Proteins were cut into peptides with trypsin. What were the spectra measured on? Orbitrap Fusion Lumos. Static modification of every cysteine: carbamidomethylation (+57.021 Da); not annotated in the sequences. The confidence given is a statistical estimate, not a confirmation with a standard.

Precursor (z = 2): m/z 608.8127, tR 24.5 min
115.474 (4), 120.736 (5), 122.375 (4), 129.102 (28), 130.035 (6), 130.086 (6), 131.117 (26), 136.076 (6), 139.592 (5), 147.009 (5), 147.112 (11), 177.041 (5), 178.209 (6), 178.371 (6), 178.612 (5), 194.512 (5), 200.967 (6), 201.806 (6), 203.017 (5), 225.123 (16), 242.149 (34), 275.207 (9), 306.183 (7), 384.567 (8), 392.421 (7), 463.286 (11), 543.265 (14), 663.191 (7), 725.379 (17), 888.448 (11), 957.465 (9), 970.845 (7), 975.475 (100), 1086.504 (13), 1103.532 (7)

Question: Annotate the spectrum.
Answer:
147.112 → y1 +K
275.207 → y2 +K
463.286 → y4 +ST
725.379 → y6 +FD
888.448 → y7 +Y
975.475 → y8 +S
1103.532 → y9 +Q
242.149 → b2 +IQ
129.102 → y1-H2O
130.086 → y1-NH3
957.465 → y8-H2O
1086.504 → y9-NH3
543.265 → y9-H2O++
225.123 → b2-NH3
136.076 → immonium Y

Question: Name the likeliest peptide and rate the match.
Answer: IQSYFDSTKK (prob. 99%)

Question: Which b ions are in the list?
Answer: b2.

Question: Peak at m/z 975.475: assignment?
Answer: m/z 975.475 is assigned as y8, that is, the last 8 residues (SYFDSTKK), charge 1+.

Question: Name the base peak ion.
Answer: The peak at m/z 975.475 is assigned to y8, which represents the last 8 residues (SYFDSTKK), charge 1+.